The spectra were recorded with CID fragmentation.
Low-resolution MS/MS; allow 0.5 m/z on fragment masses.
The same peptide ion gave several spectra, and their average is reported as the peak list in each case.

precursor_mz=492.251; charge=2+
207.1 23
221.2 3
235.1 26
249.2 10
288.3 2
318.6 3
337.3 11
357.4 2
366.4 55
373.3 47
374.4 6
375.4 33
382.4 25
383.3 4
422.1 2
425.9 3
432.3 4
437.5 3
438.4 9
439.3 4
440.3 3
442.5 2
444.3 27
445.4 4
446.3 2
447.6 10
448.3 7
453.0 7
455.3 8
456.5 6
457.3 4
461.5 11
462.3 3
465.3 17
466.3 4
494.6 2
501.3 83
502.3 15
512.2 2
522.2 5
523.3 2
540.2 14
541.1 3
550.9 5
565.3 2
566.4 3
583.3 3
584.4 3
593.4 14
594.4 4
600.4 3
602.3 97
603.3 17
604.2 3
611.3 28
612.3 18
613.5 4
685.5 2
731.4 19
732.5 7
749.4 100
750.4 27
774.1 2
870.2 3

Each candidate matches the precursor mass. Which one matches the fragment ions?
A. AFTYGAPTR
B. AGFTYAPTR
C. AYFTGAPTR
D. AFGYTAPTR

C - AYFTGAPTR. b and y ions with a match: 7 for A, 5 for B, 11 for C and 7 for D.

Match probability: 99%
Peak identities: y7 (749.4); y6 (602.3); y5 (501.3); y7-H2O++ (366.4); y3 (373.3); y7++ (375.4); b6 (611.3); y4 (444.3); y7 isotope (750.4); b2 (235.1); a2 (207.1); y7-H2O (731.4); b4-H2O (465.3); y6 isotope (603.3); y5 isotope (502.3); b5 (540.2); y7-H2O isotope (732.5); y3 isotope (374.4); b5-H2O (522.2); b4-H2O isotope (466.3); y4 isotope (445.4); a6 (583.3); b5 isotope (541.1); b5-H2O isotope (523.3)